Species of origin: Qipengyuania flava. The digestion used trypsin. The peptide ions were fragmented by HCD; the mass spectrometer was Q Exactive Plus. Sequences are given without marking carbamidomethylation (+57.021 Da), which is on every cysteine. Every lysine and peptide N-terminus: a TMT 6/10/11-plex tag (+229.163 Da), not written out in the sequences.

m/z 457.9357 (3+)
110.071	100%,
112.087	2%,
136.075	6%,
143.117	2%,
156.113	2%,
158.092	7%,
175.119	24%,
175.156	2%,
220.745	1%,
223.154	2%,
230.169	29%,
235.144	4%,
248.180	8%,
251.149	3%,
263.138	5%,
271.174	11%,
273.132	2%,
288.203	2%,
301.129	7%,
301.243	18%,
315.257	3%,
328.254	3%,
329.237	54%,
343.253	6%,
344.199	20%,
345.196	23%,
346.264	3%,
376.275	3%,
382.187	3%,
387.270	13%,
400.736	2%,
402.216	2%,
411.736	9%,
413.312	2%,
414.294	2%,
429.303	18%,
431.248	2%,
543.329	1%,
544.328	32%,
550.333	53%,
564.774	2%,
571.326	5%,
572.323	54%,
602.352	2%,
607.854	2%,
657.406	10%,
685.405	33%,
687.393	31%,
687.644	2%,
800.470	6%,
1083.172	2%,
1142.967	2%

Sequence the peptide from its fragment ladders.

Taking the precursor at m/z 457.9357 with its charge of 3+, we get a neutral mass of 1370.785 Da.

Reading the y ions from the C-terminus, with water plus a proton (19.018) as the start:
y1 175.119: +156.101 = R
y2 288.203: +113.084 = L/I
y3 387.270: +99.067 = V
y4 550.333: +163.063 = Y
y5 687.393: +137.060 = H
y6 800.470: +113.077 = L/I
Gap from the last y ion to MH+: 571.32 = unidentified residues

Stepping through the b ions from the N-terminus, beginning from a proton (1.007):
b1 345.196: +344.189 = tentatively D, after taking off the terminal +229.16
b2 402.216: +57.020 = G
b4 572.323: +170.107 = maybe A + V, or G + L/I; order not shown
b5 685.405: +113.082 = L/I

Partial sequence: [344.189 Da]G[170.107 Da]LHYVLR. L is written for L/I.

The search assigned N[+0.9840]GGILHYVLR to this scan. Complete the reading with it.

[+229.1629]-N[+0.9840] accounts for the 344.189 gap (calc. 344.190).
GI accounts for the 170.107 gap (calc. 170.106).
Calculated mass 1370.787 Da; observed 1370.785 Da.

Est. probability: 99%
Peak labels:
* 110.071 = immonium H
* 572.323 = b4
* 550.333 = y4
* 685.405 = b5
* 544.328 = a4
* 687.393 = y5
* 230.169 = tag ion
* 175.119 = y1
* 345.196 = b1
* 344.199 = y5(2+)
* 387.270 = y3
* 271.174 = y2-17
* 657.406 = a5
* 411.736 = b6(2+)
* 301.129 = int(HY)
* 158.092 = y1-17
* 136.075 = immonium Y
* 800.470 = y6
* 263.138 = int(YV)
* 235.144 = int(YV-28)
* 251.149 = int(LH)
* 288.203 = y2
* 400.736 = y6(2+)
* 431.248 = a3
* 273.132 = int(HY-28)
* 402.216 = b2
* 223.154 = int(LH-28)
* 112.087 = immonium R-17